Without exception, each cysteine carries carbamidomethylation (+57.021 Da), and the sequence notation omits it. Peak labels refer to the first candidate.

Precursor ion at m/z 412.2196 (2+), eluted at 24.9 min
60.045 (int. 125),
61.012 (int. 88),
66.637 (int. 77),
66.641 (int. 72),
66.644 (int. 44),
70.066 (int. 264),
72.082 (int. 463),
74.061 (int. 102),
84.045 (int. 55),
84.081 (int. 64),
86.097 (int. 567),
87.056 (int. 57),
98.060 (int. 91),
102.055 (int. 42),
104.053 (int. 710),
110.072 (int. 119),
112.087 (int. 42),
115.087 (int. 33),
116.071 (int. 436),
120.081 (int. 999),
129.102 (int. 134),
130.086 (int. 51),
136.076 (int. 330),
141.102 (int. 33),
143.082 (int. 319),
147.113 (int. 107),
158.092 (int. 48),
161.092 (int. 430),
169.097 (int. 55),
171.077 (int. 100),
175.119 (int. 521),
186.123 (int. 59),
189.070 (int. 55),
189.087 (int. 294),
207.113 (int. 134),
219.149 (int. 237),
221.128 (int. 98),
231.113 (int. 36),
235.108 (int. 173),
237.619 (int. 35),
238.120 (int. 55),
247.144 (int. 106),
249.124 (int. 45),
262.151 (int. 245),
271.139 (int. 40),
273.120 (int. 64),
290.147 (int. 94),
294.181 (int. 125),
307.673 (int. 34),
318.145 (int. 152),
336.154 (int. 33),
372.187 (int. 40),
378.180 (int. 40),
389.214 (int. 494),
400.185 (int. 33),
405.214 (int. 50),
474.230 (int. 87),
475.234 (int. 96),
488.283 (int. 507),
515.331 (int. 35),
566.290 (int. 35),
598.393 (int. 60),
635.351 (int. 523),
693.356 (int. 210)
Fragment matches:
60.045: a1+
72.082: immonium V
74.061: immonium T
112.087: immonium R-NH3
120.081: immonium F
158.092: y1-NH3+
161.092: a2+
171.077: b2-H2O+
175.119: y1+
189.087: b2+
219.149: int(FV-CO)
221.128: int(TF-CO)
231.113: int(TF-H2O)
247.144: int(FV)
249.124: int(TF)
273.120: y2-NH3+
290.147: y2+
318.145: b3-H2O+
336.154: b3+
372.187: y3-NH3+
389.214: y3+
488.283: y4+
635.351: y5+
Rank 1: STFVVDR [confident]
Mods: none | Formula: C36H58N10O12 | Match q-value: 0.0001 | Protein: Thiol peroxidase (tpx, Q1CYA4) | Position in protein: 135-141

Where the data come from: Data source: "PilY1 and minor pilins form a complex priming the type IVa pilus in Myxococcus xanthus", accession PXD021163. The sample derives from Myxococcus xanthus DK 1622. Sample details: strain: DK1622 derivative. Proteolysis was carried out with trypsin. These spectra were measured on Q Exactive.